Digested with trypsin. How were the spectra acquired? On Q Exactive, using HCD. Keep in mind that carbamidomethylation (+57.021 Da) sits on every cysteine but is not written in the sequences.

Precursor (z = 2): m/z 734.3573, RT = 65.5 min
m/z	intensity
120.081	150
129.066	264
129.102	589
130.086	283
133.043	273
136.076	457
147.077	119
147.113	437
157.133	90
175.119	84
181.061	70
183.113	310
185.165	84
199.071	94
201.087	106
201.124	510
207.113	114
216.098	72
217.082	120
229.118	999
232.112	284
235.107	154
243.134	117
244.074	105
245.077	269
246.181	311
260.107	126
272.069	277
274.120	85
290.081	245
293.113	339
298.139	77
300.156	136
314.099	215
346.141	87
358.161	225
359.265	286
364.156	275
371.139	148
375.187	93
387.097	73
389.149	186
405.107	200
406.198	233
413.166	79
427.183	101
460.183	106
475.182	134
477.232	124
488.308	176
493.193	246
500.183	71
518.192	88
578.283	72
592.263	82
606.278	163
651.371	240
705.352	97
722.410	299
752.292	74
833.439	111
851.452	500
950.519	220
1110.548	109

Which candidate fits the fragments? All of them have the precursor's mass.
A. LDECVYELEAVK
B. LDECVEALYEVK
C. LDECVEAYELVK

Answer: C

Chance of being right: 0.99
Peak identities: y1 +K at 147.113; y2 +V at 246.181; y3 +L at 359.265; y4 +E at 488.308; y5 +Y at 651.371; y6 +A at 722.410; y7 +E at 851.452; y8 +V at 950.519; y9 +C at 1110.548; b2 +LD at 229.118; b3 +E at 358.161; b4 +C at 518.192; y1-H2O at 129.102; y1-NH3 at 130.086; y7-H2O at 833.439; b4-H2O at 500.183; a2 at 201.124; int. EA at 201.087; int. AY-CO at 207.113; int. DE-CO at 217.082; int. CV-CO at 232.112; int. AY at 235.107; int. EL at 243.134; int. DE at 245.077; int. CV at 260.107; int. EC-H2O at 272.069; int. EC at 290.081; int. YE at 293.113; int. VEA at 300.156; int. ECV-H2O at 371.139; int. DEC-H2O at 387.097; int. ECV at 389.149; int. DEC at 405.107; int. YEL at 406.198; int. CVEA at 460.183; int. AYEL at 477.232; int. EAYE at 493.193; imm. C(cam) at 133.043; imm. Y at 136.076